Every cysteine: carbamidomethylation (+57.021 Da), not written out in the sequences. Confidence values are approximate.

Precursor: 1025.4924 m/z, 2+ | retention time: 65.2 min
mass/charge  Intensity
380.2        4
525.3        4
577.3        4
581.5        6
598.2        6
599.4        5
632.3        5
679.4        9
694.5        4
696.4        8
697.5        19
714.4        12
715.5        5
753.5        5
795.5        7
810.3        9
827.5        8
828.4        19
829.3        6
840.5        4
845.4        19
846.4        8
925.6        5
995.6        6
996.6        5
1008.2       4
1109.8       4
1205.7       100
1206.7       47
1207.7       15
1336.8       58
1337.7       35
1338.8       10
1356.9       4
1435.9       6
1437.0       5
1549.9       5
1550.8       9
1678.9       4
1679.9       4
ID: GDGAAENVMPLAETLGTEFK
Match confidence: very strong, 99%
Competing matches: none found
PTMs: none; Precursor error: -1.1 ppm; Intensity explained: 82%; Source protein: Enoyl-CoA hydratase/isomerase domain-containing protein (Tb11.01.1910, Q383R4); Organism: Trypanosoma brucei; Observed mass: 2048.970 Da
Fragment annotation: y5 at 581.5, b7-NH3 at 598.2, y6 at 694.5, b8-H2O at 696.4, b8-NH3 at 697.5, b8 at 714.4, b8 M+1 at 715.5, y7 at 795.5, b9-H2O at 827.5, b9-NH3 at 828.4, b9-NH3 M+1 at 829.3, b9 at 845.4, b9 M+1 at 846.4, b10-NH3 at 925.6, y9 at 995.6, y9 M+1 at 996.6, y11 at 1205.7, y11 M+1 at 1206.7, y12 at 1336.8, y12 M+1 at 1337.7, b14 at 1356.9, y13 at 1435.9, y13 M+1 at 1437.0, y14 at 1549.9, y15 at 1678.9, y15 M+1 at 1679.9

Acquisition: The origin of the sample is Trypanosoma brucei brucei TREU927. The sample: strain: TREU927; material: affinity-purified mitoribosomal small subunit assembly intermediate. Proteins were digested with trypsin. The spectra were recorded on LTQ Orbitrap Elite. Fragment masses are of low resolution, good to about 0.5 m/z.